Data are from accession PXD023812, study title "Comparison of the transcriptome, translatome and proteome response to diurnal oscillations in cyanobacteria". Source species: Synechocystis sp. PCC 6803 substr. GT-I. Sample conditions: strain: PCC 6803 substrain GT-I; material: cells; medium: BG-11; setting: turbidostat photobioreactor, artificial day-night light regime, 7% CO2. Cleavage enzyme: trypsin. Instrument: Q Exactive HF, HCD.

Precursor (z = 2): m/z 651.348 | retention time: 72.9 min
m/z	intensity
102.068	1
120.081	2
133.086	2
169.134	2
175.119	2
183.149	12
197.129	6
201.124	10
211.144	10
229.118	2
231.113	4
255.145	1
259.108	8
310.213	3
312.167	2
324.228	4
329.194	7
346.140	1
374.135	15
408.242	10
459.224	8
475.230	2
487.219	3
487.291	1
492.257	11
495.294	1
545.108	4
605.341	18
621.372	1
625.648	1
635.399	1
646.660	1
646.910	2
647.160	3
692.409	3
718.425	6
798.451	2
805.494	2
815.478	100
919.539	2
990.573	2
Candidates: {"[Gln->pyro-Glu]-QFDIPIIYGPR": 0.99}
Mods: cyclisation to pyroglutamate on the N-terminus
Formula: C63H92N14O16
Calculated mass: 1300.6816 Da
Share of listed intensity explained: 86%
Bond coverage: 8 of 10
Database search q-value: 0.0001
Organism: Synechocystis sp.
Measured neutral mass: 1300.681 Da
Fragment matches:
120.081 → imm(F)
175.119 → y(1)+
183.149 → int(IP-CO)
201.124 → int(DI-CO)
211.144 → int(IP)
229.118 → int(DI)
231.113 → a(2)+
255.145 → y(2)-NH3+
259.108 → b(2)+
312.167 → y(3)-NH3+
324.228 → int(IPI)
329.194 → y(3)+
346.140 → a(3)+
374.135 → b(3)+
408.242 → y(7)++
459.224 → a(4)+
475.230 → y(4)-NH3+
487.219 → b(4)+
487.291 → int(PIIY)
492.257 → y(4)+
605.341 → y(5)+
718.425 → y(6)+
798.451 → y(7)-NH3+
815.478 → y(7)+